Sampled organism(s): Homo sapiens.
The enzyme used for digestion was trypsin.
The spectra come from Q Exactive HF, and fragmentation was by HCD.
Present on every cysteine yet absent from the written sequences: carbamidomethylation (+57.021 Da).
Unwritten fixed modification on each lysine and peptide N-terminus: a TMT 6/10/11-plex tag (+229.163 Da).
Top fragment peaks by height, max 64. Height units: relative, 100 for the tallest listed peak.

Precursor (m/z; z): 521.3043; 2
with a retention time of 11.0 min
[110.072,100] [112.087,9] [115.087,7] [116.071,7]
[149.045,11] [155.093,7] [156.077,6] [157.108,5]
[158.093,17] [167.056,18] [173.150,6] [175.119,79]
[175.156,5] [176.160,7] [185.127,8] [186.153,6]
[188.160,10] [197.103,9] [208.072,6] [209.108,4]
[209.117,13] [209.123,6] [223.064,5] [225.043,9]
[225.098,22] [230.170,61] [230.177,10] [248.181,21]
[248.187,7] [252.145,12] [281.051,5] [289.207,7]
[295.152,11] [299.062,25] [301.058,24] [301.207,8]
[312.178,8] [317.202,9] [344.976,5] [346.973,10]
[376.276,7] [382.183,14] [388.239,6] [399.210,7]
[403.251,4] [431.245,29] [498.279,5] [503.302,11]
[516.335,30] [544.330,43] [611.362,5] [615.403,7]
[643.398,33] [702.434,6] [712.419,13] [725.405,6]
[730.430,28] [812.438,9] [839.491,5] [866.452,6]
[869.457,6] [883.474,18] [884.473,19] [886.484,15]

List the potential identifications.
SNLVSHR
Confidence: confident

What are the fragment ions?
imm(H) = 110.072, y1 = 175.119, whole tag = 230.170, b3 = 544.330, b4 = 643.398, a3 = 516.335, b2 = 431.245, b5 = 730.430, int SH = 225.098, y1-NH3 = 158.093, y3-NH3 = 382.183, b5-H2O = 712.419, y2-NH3 = 295.152, b1 = 317.202, imm(R-NH3) = 112.087, int SH-CO = 197.103, y2 = 312.178, a4 = 615.403, y3 = 399.210, a1 = 289.207, a5 = 702.434, y6 = 725.405, y1-H2O = 157.108, y4 = 498.279, y5 = 611.362, a2 = 403.251

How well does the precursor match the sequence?
The calculated m/z is 521.3038, so the error is +1.0 ppm.